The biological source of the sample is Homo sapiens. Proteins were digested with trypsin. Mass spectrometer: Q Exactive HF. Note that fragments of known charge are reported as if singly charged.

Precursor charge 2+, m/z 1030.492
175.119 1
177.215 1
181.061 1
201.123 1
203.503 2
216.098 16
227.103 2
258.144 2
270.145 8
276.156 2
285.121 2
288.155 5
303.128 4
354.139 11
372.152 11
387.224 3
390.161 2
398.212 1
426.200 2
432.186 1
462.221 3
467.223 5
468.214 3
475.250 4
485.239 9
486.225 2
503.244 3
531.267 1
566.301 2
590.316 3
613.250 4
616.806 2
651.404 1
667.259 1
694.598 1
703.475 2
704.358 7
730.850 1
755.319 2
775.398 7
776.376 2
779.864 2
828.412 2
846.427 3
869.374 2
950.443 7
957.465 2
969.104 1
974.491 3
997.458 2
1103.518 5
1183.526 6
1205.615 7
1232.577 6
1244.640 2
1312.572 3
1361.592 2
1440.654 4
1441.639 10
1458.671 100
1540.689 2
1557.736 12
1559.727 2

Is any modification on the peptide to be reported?
No, there is none to report.

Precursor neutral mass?
The calculation (m/z − 1.00728) × 2 returns 2058.969 Da.

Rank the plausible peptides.
SQSSIVPEEEQAANKGEEK (confident)

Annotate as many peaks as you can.
276.156 y2, 462.221 y4, 590.316 y5, 704.358 y6, 775.398 y7, 846.427 y8, 974.491 y9, 1103.518 y10, 1232.577 y11, 1458.671 y13, 1557.736 y14, 216.098 b2, 303.128 b3, 390.161 b4, 503.244 b5, 828.412 b8, 957.465 b9, 258.144 y2-H2O, 1440.654 y13-H2O, 1441.639 y13-NH3, 1540.689 y14-NH3, 285.121 b3-H2O, 372.152 b4-H2O, 485.239 b5-H2O, 486.225 b5-NH3, 475.250 a5, 201.123 SI internal, 227.103 PE internal, 270.145 SSI-H2O internal, 288.155 SSI internal, 387.224 SSIV internal, 613.250 PEEEQ internal

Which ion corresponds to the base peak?
The m/z 1458.671 peak is y13, meaning the last 13 residues (PEEEQAANKGEEK), charge 1+.

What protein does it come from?
SWI/SNF-related matrix-associated actin-dependent regulator of chromatin subfamily E member 1 (SMARCE1, Q969G3), residues 314 to 332.

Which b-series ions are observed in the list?
b2, b3, b4, b5, b8 and b9.